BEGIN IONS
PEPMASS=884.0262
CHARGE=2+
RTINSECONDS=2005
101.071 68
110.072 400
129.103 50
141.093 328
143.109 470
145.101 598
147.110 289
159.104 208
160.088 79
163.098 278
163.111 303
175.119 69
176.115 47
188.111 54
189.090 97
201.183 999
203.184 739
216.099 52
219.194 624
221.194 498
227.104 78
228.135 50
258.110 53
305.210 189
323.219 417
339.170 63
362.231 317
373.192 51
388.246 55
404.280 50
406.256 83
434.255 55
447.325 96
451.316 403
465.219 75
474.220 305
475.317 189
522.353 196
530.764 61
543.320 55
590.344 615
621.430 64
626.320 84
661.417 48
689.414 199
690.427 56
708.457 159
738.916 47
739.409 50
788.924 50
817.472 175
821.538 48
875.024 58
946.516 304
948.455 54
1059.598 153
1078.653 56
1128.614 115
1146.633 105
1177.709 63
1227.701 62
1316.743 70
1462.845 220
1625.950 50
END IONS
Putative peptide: (+304.21)-GLDVQEISVAK(+304.21), probability 0.99
Modified residues: an iTRAQ 8-plex tag on the N-terminus and an iTRAQ 8-plex tag on K11 | Precursor mass error: -1.2 ppm | Matched intensity: 31% | Cleavages seen: 10 of 10 | Precursor neutral mass: 1766.038 Da
Ions assigned: 451.32 y_1 | 522.35 y_2 | 621.43 y_3 | 708.46 y_4 | 821.54 y_5 | 1078.65 y_7 | 1177.71 y_8 | 362.23 b_1 | 475.32 b_2 | 590.34 b_3 | 689.41 b_4 | 817.47 b_5 | 946.52 b_6 | 1059.60 b_7 | 1146.63 b_8 | 1316.74 b_10 | 1128.61 b_8-H2O | 1227.70 b_9-H2O | 447.33 a_2 | 661.42 a_4 | 875.02 p-H2O²⁺ | 101.07 Imm-Q | 305.21 cleaved tag

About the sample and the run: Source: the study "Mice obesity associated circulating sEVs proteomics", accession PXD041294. The sample: organism: Mus musculus; strain: C57BL/6; material: circulating small extracellular vesicles from blood; extract: ultracentrifugation-purified small extracellular vesicles, tryptic peptides; diet: control diet and high fat diet samples mixed (iTRAQ). The digesting enzyme was trypsin. The mass spectrometer was Q Exactive.